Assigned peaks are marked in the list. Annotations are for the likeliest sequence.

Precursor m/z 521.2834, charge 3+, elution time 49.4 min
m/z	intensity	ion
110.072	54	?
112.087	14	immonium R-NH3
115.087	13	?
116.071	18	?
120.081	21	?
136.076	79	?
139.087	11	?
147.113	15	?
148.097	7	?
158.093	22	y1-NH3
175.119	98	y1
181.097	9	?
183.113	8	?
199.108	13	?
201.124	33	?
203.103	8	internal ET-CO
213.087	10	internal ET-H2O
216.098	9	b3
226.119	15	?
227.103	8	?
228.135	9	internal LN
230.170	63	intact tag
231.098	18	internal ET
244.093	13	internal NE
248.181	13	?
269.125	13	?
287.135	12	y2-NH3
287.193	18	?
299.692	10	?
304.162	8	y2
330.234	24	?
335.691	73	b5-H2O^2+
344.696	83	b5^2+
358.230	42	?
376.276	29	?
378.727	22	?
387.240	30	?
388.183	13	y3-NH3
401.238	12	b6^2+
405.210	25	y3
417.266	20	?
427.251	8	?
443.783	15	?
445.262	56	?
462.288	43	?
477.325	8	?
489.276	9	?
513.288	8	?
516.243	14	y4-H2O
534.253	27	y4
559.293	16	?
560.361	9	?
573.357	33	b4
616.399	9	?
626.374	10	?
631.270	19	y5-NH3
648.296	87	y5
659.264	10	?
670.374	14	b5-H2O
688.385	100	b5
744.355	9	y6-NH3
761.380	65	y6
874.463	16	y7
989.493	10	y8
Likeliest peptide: GASK[TMT6plex]DILNETER
Reliability: confident, 99%
Modifications: a TMT 6/10/11-plex tag on K4
Theoretical neutral mass: 1560.8310 Da
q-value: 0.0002
Protein match: T-complex protein 1 subunit gamma (CCT3, P48605)
Precursor neutral mass: 1560.828 Da

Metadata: Sample: Drosophila melanogaster. Experimental condition: extract: iPOND streptavidin pull-down of EdU-labelled nascent chromatin; multiplexed conditions: EdU pulse and thymidine chase replicates. Digestion was done with trypsin. MS/MS fragmentation: HCD.